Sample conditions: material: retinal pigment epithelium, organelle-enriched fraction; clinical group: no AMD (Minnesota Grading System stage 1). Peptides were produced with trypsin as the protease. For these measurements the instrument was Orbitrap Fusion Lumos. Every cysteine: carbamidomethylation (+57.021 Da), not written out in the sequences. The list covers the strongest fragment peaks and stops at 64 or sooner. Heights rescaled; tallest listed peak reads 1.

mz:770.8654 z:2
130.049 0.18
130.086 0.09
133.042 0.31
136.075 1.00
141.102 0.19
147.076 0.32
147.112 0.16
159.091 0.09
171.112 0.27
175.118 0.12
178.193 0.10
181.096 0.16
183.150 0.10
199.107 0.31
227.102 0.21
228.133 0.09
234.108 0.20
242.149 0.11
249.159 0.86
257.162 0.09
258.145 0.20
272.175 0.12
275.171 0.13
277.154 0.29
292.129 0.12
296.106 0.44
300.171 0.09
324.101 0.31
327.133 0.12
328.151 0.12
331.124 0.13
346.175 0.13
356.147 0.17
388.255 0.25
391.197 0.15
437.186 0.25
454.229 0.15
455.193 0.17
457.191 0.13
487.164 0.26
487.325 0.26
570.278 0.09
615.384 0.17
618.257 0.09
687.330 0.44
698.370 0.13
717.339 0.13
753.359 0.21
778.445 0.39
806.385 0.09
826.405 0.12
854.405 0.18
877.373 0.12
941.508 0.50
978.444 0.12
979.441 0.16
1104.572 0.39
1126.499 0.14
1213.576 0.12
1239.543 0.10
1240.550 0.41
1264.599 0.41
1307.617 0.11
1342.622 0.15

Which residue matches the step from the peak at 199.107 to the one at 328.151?
The distance between the peaks is 129.044, which fits the residue mass of glutamate (E), 129.043.

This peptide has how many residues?
It contains 14 residues.

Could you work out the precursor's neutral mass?
It is 1539.716 Da, since (m/z − 1.00728) × 2 gives that value.

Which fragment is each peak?
ion	m/z
y1-NH3+	130.049
y1+	147.076
a2+	171.112
b2-H2O+	181.096
b2+	199.107
y2+	234.108
int LGA	242.149
b3+	328.151
y3-H2O+	331.124
int PEE	356.147
int PLGAD	454.229
b4+	457.191
b5+	570.278
y7+	687.330
b6+	717.339
int PEELFH	753.359
y8-H2O+	806.385
a7+	826.405
b7+	854.405
y11+	1213.576
b12+	1307.617
y12+	1342.622

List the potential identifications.
TPEELFHPLGADSQ (confidence 99%)

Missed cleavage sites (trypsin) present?
There are none.

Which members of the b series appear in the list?
b2, b3, b4, b5, b6, b7 and b12.

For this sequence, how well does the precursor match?
The m/z should be 770.8675 in theory, so the error is -2.8 ppm.